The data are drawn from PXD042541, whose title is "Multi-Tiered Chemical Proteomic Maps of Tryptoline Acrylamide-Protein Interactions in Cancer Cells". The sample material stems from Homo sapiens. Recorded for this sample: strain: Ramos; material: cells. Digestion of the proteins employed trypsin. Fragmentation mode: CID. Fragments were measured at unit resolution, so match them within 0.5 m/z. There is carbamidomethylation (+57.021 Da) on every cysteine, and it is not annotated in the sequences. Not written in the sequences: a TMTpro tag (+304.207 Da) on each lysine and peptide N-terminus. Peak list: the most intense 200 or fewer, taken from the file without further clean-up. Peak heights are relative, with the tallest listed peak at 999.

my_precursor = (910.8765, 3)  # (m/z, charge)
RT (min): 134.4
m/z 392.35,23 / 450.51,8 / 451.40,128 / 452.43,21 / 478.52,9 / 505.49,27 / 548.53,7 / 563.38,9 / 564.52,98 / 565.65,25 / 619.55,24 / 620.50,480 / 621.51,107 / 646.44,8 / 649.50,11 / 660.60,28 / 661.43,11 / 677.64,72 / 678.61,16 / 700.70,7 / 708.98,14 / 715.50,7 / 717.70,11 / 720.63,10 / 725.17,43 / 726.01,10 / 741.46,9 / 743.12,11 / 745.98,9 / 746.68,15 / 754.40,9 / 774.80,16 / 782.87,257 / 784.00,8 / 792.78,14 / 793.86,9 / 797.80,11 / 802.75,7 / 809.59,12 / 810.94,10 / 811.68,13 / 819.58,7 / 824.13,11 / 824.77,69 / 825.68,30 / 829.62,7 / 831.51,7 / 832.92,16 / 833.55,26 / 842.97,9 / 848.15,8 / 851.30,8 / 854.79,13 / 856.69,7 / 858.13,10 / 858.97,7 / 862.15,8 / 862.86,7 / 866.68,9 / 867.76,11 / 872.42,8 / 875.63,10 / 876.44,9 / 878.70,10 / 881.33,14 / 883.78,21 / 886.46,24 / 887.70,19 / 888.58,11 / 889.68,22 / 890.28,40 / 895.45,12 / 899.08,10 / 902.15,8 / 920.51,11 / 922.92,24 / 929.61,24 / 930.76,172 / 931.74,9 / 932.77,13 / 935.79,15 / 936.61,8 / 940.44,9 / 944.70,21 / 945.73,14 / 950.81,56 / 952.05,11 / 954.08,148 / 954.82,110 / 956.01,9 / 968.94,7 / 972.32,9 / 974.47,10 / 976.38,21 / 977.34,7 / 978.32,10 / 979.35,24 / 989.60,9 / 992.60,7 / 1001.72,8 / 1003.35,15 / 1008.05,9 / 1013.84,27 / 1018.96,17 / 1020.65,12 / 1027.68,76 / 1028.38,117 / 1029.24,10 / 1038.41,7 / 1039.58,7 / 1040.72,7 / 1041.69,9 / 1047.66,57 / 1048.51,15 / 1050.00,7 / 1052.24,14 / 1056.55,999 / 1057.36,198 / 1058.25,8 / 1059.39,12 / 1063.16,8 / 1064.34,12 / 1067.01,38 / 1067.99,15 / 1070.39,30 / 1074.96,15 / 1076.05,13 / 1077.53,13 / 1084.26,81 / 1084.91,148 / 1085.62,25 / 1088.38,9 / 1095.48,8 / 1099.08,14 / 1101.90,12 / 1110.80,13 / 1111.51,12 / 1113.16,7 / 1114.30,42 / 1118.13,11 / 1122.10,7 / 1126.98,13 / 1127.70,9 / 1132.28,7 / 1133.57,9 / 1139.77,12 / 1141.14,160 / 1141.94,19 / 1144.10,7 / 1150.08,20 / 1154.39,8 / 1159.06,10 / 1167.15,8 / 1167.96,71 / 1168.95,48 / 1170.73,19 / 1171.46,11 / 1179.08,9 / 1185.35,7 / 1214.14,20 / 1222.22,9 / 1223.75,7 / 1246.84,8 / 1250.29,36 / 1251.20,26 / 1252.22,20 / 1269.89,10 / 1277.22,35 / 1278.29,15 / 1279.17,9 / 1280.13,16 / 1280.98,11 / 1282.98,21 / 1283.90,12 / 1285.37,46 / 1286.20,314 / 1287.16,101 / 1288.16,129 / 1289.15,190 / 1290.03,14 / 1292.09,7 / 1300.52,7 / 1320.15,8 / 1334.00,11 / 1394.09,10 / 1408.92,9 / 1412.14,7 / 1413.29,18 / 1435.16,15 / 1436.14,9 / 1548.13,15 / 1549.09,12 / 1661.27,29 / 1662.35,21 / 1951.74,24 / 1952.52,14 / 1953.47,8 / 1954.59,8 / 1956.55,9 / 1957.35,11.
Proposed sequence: SIDPGLKEDTLQ(deam)FLIK
Confidence in the match: high, 90%
Runners-up: none
Formula: C107[13C]21H211N21[15N]6O36
Theoretical neutral mass: 2729.6037 Da
Share of listed intensity explained: 46%
Cleavages seen: 12 of 15
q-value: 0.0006
Protein match: Condensin complex subunit 1 (NCAPD2, Q15021)
Protein positions: 72-87
Order taken from the database: P4-G5, K7-E8, T10-L11
Explained peaks: 392.35 = b1; 451.40 = y1; 452.43 = y1 iso1; 505.49 = b2; 564.52 = y2; 565.65 = y2 iso1; 620.50 = b3; 621.51 = b3 iso1; 677.64 = y3; 678.61 = y3 iso1; 725.17 = b8(2+); 782.87 = b9(2+); 824.77 = y4; 825.68 = y4 iso1; 889.68 = b11(2+); 922.92 = y10(2+); 954.08 = b12(2+); 979.35 = y11(2+); 1027.68 = b13(2+); 1056.55 = y13(2+); 1084.26 = b14(2+); 1141.14 = b15(2+); 1167.96 = y7; 1168.95 = y7 iso1; 1282.98 = y8; 1283.90 = y8 iso1